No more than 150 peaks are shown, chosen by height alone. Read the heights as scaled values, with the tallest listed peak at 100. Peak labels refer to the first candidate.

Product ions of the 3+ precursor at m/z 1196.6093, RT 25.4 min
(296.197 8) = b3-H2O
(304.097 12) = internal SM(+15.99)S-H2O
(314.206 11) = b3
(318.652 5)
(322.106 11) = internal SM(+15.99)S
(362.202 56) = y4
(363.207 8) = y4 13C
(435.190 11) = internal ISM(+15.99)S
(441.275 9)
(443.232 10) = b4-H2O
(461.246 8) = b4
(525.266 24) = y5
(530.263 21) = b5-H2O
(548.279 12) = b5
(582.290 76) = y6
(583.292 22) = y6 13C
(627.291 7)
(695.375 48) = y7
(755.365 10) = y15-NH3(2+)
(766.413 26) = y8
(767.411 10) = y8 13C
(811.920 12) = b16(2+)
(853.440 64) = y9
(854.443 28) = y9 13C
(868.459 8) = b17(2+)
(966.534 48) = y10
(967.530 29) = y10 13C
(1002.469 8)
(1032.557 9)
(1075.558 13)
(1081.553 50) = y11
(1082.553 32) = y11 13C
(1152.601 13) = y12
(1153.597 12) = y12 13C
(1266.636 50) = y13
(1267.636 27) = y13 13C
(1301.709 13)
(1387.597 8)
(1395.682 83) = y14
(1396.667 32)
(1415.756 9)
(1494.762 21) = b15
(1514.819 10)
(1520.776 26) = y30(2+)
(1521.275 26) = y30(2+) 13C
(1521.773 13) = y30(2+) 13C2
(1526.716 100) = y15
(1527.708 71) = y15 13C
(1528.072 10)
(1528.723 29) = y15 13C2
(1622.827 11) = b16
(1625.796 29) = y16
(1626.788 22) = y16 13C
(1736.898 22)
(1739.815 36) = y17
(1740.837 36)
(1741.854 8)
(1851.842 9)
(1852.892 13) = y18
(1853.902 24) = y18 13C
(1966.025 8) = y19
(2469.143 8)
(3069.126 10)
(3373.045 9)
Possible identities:
- IISM(+15.99)SPPSSGGTHLIQILNVMENADLSALGYGASK, firm, 99%
Mass error: +1.4 ppm
Explained intensity: 84%
Cleavages seen: 20 of 34
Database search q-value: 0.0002
Observed mass: 3586.806 Da
Stretches of unproven order: I1-S3, P6-I15, G32-K35

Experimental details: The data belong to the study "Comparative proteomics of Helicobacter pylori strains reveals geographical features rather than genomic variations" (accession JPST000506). Sample conditions: organism: Helicobacter pylori. Protease: trypsin.